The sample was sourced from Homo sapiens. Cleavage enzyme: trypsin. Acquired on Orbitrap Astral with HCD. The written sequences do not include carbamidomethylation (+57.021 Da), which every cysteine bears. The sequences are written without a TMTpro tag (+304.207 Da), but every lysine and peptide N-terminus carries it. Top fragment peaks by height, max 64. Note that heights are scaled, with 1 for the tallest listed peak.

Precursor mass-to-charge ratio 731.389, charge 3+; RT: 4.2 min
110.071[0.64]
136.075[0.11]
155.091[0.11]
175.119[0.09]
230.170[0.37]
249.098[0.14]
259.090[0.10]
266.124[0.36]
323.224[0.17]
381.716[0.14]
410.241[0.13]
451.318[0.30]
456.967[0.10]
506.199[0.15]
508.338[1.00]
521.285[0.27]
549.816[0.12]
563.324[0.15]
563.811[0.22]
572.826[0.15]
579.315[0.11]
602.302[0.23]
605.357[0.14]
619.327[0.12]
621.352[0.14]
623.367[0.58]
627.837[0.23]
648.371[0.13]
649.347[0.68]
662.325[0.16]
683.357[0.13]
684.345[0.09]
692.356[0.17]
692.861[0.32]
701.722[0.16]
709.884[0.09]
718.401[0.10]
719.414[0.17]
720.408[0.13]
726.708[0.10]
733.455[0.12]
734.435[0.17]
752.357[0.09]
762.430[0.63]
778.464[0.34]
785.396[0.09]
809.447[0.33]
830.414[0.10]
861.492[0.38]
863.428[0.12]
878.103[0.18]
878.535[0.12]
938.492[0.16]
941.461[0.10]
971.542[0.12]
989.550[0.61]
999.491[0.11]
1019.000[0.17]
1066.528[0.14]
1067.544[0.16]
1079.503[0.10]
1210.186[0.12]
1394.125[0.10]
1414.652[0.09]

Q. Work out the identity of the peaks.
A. 508.338 is y2; 649.347 is b4; 110.071 is immonium H; 762.430 is b5; 989.550 is b7; 623.367 is y3; 861.492 is b6; 266.124 is QH internal; 809.447 is y4; 451.318 is y1; 521.285 is b2; 602.302 is y7²⁺; 627.837 is b9²⁺; 563.811 is b8²⁺; 692.356 is b10²⁺; 734.435 is a5; 938.492 is y5; 621.352 is a4; 1066.528 is y6; 605.357 is y3-H2O; 683.357 is b10-H2O²⁺; 971.542 is b7-H2O; 619.327 is b9-NH3²⁺; 785.396 is b11²⁺

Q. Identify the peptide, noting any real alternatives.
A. TDGALVQHQEWDGK (99%)

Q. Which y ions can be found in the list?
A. y1, y2, y3, y4, y5, y6 and y7.